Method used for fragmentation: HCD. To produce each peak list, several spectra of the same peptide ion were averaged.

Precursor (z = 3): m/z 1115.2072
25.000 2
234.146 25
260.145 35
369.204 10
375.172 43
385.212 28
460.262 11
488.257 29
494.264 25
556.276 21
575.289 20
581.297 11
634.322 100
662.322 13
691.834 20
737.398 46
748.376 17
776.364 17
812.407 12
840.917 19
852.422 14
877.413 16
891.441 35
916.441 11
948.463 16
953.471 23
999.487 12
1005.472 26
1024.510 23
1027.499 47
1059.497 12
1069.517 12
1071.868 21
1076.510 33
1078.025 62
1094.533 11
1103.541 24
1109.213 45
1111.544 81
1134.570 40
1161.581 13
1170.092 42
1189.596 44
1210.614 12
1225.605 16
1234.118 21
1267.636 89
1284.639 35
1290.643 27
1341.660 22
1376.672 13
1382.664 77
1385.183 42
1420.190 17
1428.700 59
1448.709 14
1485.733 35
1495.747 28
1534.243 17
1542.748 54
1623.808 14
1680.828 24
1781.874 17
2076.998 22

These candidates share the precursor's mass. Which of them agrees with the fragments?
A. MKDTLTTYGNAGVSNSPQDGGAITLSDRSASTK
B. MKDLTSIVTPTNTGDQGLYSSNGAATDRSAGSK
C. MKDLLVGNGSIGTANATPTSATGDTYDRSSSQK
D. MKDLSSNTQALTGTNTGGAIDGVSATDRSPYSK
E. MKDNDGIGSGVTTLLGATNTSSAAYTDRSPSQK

Best fit: D

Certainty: very high
Fragment assignments: 234.146 is y2, 494.264 is y4, 581.297 is y5, 737.398 is y6, 369.204 is y6^2+, 852.422 is y7, 953.471 is y8, 1024.510 is y9, 1111.544 is y10, 556.276 is y10^2+, 1210.614 is y11, 1267.636 is y12, 634.322 is y12^2+, 1382.664 is y13, 691.834 is y13^2+, 1495.747 is y14, 748.376 is y14^2+, 1623.808 is y16, 812.407 is y16^2+, 1680.828 is y17, 840.917 is y17^2+, 1781.874 is y18, 891.441 is y18^2+, 948.463 is y19^2+, 1027.499 is y21^2+, 1078.025 is y22^2+, 1134.570 is y23^2+, 1170.092 is y24^2+, 1234.118 is y25^2+, 1284.639 is y26^2+, 1341.660 is y27^2+, 1385.183 is y28^2+, 1428.700 is y29^2+, 1542.748 is y31^2+, 260.145 is b2, 375.172 is b3, 488.257 is b4, 575.289 is b5, 662.322 is b6, 776.364 is b7, 877.413 is b8, 1005.472 is b9, 1076.510 is b10, 1189.596 is b11, 1290.643 is b12, 1448.709 is b14, 2076.998 is b21, 1069.517 is y22-NH3^2+, 1161.581 is y24-NH3^2+, 1225.605 is y25-NH3^2+, 1376.672 is y28-NH3^2+, 1420.190 is y29-NH3^2+, 1534.243 is y31-NH3^2+, 916.441 is b19-NH3^2+, 460.262 is a4, 1109.213 is prec-H2O^3+, 385.212 is int. IDGV